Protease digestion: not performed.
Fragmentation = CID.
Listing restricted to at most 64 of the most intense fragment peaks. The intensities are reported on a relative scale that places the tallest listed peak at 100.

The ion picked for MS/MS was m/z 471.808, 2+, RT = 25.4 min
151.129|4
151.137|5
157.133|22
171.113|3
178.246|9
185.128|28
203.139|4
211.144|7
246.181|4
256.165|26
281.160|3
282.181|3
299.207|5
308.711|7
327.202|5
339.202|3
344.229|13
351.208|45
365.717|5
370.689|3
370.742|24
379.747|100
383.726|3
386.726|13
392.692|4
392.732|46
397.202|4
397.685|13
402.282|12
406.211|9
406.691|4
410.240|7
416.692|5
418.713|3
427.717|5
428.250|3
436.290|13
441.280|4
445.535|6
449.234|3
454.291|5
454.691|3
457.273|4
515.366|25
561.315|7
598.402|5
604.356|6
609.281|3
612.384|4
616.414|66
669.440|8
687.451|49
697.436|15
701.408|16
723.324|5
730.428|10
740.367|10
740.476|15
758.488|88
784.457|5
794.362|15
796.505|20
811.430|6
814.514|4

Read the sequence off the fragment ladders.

In neutral form, the 2+ precursor at m/z 471.808 has a mass of 941.601 Da.

y ladder, read from the C-terminal end, beginning with water plus a proton (19.018):
y2 246.181: +227.163 = a gap that fits K + V (order open)
y3 402.282: +156.101 = R
y4 515.366: +113.084 = L/I
y5 616.414: +101.048 = T
y6 687.451: +71.037 = A
y7 758.488: +71.037 = A
The last y ion falls 184.12 short of MH+, which corresponds to a gap that fits A + L/I (order open)

b ions in order from the N-terminus, measured from a proton (1.007):
b2 185.128: +184.121 = a gap that fits A + L/I (order open)
b3 256.165: +71.037 = A
b4 327.202: +71.037 = A
b5 428.250: +101.048 = T
b7 697.436: +269.186 = a gap that fits L/I + R (order open)
b8 796.505: +99.069 = V
Taking water and the last b ion from MH+ leaves 128.09 = K

The steps fix <gap 184.121>AATLRVK, where a mass stands for residues that they leave open. Leu and Ile weigh the same, so both are written L.

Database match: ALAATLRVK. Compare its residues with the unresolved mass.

- AL: calculated 184.121, observed 184.121
The peptide's calculated mass is 941.602 Da.

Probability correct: 99%
Annotated peaks: {"157.133": "a2", "185.128": "b2", "246.181": "y2", "256.165": "b3", "299.207": "a4", "308.711": "y5 2+", "327.202": "b4", "344.229": "y6 2+", "370.742": "y7-H2O 2+", "379.747": "y7 2+", "402.282": "y3", "410.240": "b5-H2O", "428.250": "b5", "436.290": "y8 2+", "515.366": "y4", "598.402": "y5-H2O", "616.414": "y5", "669.440": "y6-H2O", "687.451": "y6", "697.436": "b7", "740.476": "y7-H2O", "758.488": "y7", "796.505": "b8"}